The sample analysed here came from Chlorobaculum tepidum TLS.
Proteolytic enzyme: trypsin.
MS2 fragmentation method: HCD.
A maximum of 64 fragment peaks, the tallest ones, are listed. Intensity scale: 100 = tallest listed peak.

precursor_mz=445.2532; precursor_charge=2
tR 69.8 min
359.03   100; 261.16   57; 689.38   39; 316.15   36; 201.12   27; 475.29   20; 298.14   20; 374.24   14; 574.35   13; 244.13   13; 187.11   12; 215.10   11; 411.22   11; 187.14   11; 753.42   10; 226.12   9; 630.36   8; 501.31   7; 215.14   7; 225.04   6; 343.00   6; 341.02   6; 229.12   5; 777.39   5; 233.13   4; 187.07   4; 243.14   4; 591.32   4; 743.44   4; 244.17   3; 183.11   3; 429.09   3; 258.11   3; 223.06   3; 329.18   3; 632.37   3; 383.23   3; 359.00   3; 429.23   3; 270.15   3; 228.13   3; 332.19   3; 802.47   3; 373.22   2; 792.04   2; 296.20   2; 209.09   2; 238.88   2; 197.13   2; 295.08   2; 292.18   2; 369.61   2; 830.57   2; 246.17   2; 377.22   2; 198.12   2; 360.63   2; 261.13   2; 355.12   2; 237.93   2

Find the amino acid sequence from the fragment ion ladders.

The precursor m/z of 445.2532 at charge 2+ translates to a neutral mass of 888.492 Da.

Beginning at water plus a proton (19.018), read the y ions from the C-terminus:
y2 261.16: +242.14 = tentatively E + L/I, or K + N, order unknown
y3 374.24: +113.08 = L/I
y4 475.29: +101.05 = T
y5 574.35: +99.06 = V
y6 689.38: +115.03 = D
y7 802.47: +113.09 = L/I
Last y ion to MH+: 87.03 = S

Take a proton (1.007) as the start and read the b series from the N-terminus:
b2 201.12: +200.11 = tentatively L/I + S, or T + V, order unknown
b3 316.15: +115.03 = D

The steps fix SLDVTL(242.14 Da), where a mass stands for residues that they leave open. Each L may be isoleucine.

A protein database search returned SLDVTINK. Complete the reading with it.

242.14 = NK (calculated 242.138)
Total: 888.492 Da calculated, 888.492 Da from the precursor.

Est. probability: 99%
Ions assigned:
y2 +NK	261.16
y3 +I	374.24
y4 +T	475.29
y5 +V	574.35
y6 +D	689.38
y7 +L	802.47
b2 +SL	201.12
b3 +D	316.15
y2-H2O	243.14
y2-NH3	244.13
b2-H2O	183.11
b3-H2O	298.14
int(DV-CO)	187.11
int(TI-CO)	187.14
int(TI-H2O)	197.13
int(DV)	215.10
int(TI)	215.14
int(IN)	228.13
int(LD)	229.12
int(TIN)	329.18
int(LDVT)	429.23